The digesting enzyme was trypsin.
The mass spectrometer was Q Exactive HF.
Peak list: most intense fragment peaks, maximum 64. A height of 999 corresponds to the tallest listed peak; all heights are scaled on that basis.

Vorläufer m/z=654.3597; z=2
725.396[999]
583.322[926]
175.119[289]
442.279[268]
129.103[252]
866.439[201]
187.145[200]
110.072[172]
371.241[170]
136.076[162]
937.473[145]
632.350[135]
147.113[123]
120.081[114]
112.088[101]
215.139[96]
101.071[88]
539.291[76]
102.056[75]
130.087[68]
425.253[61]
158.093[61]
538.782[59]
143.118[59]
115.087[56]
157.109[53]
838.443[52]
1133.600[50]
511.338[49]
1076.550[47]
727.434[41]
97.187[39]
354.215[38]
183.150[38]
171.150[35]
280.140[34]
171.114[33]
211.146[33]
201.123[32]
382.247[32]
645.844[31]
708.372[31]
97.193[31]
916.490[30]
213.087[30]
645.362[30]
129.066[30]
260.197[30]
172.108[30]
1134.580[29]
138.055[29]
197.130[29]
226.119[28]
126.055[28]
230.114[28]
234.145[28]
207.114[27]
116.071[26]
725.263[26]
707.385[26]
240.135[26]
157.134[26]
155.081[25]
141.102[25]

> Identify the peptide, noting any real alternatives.
TIRPDPGEPLGR
Match probability: 0.99
Also possible: n/a

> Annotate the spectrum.
mz,ion
175.119,y1
442.279,y4
725.396,y7
937.473,y9
215.139,b2
371.241,b3
583.322,b5
866.439,b8
1133.600,b11
157.109,y1-H2O
158.093,y1-NH3
425.253,y4-NH3
707.385,y7-H2O
708.372,y7-NH3
1076.550,y10-NH3
197.130,b2-H2O
354.215,b3-NH3
187.145,a2
838.443,a8
645.844,parent-NH3++
143.118,int. LG-CO
155.081,int. PG
171.114,int. LG
183.150,int. PL-CO
211.146,int. PL
213.087,int. PD
102.056,Imm-E
112.088,Imm-R-NH3

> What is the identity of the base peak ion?
At m/z 725.396: y7, corresponding to the last 7 residues (PGEPLGR), charge 1+.